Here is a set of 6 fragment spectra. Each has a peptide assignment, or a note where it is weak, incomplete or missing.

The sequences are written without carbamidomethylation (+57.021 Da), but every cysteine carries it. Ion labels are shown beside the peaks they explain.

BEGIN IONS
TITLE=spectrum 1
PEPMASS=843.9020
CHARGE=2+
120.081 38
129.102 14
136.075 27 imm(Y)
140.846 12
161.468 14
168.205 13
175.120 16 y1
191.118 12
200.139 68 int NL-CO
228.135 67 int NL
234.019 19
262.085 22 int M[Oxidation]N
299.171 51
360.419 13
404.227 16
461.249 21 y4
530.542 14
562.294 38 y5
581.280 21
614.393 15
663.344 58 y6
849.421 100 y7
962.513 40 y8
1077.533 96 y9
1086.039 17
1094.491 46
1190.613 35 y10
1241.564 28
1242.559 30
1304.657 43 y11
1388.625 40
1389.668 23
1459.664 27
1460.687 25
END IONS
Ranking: {"AYM[Oxidation]NLDIWTTTANR with an M+1 precursor": "near certain"}
Mods: oxidation on M3; Intensity explained: 56%; From protein: Transmembrane protein 131-like (TMEM131L, A2VDJ0); Organism: Homo sapiens

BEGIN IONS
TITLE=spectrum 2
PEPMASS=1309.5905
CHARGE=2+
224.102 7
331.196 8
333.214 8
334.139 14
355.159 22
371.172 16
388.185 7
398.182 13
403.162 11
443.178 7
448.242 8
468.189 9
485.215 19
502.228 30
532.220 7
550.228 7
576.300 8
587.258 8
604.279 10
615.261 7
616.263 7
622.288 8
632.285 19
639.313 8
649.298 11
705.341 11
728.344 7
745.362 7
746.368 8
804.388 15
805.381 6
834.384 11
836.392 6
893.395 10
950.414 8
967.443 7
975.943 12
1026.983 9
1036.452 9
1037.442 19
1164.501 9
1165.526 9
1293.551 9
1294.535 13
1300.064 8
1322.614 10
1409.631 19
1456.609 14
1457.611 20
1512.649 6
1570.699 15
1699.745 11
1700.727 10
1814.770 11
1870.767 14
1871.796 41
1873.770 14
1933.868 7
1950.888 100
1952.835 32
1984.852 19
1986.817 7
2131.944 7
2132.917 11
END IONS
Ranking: unknown

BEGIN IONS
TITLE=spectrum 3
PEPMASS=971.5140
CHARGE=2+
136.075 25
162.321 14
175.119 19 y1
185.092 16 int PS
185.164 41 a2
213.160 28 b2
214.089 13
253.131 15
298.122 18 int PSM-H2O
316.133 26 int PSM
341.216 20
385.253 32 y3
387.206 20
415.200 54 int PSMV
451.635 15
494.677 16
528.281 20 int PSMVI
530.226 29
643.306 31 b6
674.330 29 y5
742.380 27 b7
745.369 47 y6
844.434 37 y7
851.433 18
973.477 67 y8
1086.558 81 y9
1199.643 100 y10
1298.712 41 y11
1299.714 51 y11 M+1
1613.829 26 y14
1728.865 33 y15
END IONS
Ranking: {"VLDPSMVILEVACEPIR with an M+1 precursor": "near certain"}
Mods: only the fixed ones; Intensity explained: 82%; From protein: Anaphase-promoting complex subunit 2 (ANAPC2, Q9UJX6); Organism: Homo sapiens

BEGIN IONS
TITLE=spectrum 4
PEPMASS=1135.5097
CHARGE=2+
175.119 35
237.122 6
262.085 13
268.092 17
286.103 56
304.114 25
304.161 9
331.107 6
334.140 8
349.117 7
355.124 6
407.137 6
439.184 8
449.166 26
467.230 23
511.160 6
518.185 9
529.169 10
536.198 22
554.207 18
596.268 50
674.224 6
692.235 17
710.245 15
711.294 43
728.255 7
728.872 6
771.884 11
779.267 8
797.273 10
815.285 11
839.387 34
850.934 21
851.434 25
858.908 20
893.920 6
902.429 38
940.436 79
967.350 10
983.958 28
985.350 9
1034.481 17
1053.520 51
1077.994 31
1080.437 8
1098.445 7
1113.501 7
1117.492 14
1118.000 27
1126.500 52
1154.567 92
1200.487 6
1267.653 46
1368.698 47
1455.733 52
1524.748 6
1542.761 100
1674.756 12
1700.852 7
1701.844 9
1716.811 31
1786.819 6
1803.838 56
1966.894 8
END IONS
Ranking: no confident match

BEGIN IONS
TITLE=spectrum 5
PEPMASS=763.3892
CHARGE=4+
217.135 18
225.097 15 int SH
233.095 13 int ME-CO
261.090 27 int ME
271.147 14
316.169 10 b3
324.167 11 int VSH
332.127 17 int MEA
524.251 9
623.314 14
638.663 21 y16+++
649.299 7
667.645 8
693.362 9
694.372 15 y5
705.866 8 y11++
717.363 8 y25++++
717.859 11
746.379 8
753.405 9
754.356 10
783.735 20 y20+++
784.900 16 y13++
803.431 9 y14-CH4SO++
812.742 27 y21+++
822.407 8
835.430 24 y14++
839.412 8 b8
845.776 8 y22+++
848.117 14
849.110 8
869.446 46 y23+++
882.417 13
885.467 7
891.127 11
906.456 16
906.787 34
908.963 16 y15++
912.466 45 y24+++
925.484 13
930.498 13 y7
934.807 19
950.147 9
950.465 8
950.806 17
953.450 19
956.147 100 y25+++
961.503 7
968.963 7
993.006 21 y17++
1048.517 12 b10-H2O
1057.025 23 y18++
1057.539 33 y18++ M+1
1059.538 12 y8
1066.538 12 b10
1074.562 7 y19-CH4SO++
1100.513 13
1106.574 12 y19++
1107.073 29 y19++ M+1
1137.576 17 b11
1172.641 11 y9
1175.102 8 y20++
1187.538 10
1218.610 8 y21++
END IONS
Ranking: {"ALMEAVSHVQAPFTSATHLEHVRPM[Oxidation]FK": "near certain"}
Mods: oxidation on M25; Intensity explained: 66%; From protein: Brefeldin A-inhibited guanine nucleotide-exchange protein 1 (ARFGEF1, Q9Y6D6); Organism: Homo sapiens

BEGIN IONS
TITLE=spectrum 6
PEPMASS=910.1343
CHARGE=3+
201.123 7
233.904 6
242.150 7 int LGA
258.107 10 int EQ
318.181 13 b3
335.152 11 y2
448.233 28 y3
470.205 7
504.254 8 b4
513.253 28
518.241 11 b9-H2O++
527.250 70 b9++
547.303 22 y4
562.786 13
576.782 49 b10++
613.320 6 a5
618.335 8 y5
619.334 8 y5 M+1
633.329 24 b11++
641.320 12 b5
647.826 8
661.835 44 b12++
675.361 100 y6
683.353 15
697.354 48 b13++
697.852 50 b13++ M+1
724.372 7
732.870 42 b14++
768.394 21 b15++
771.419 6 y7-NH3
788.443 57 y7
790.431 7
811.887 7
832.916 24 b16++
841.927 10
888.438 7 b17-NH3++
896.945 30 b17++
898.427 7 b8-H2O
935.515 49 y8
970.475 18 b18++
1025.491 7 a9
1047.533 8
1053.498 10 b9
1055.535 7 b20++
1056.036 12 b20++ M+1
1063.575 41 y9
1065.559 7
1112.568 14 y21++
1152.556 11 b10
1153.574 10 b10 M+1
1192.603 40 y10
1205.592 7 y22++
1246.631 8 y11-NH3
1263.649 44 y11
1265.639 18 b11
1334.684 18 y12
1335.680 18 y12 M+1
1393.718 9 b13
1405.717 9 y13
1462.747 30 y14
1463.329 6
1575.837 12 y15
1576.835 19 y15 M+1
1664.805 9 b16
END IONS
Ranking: {"AVFWHSSTHVLGAAAEQFLGAVLCR with an M+1 precursor": "near certain"}
Mods: only the fixed ones; Intensity explained: 89%; From protein: Threonine--tRNA ligase, mitochondrial (TARS2, Q9BW92); Organism: Homo sapiens

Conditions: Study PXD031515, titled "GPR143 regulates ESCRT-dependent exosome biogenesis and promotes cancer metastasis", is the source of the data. Species of origin: Homo sapiens. Acquired on Q Exactive.